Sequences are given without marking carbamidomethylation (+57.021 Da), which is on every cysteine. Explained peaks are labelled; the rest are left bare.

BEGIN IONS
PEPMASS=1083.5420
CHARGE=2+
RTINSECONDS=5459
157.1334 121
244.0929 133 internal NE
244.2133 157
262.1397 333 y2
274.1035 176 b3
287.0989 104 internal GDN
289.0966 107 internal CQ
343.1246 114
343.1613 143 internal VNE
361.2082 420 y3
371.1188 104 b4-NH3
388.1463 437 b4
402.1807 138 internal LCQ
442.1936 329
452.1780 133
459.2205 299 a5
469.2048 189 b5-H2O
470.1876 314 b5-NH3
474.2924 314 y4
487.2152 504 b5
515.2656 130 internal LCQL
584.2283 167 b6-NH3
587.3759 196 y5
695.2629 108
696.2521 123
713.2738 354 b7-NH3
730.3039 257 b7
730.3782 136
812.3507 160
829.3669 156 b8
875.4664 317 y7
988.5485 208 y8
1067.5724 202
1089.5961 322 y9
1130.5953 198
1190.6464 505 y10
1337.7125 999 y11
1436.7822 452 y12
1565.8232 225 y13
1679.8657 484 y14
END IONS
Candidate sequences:
  TGDNVNEVFTTLCQLIVDK: 99%
Mods: only the fixed ones
Theoretical neutral mass: 2165.0674 Da
Error: +0.9 ppm
Bonds covered: 14 of 18
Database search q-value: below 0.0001
Protein: Rab family GTPase (EHI_053420, A0A8U0WNW9)
Protein's organism: Entamoeba histolytica
Measured neutral mass: 2165.069 Da

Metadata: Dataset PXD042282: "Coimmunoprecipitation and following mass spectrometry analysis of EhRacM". Derived from Entamoeba histolytica HM-1:IMSS. Sample details: strain: HM-1:IMSS; material: trophozoites; genotype: empty vector (pEhEx-HA mock); treatment: DSP crosslinking; medium: BIS medium; extract: anti-HA co-immunoprecipitation eluate. Digestion: trypsin. MS used: Orbitrap Fusion Lumos.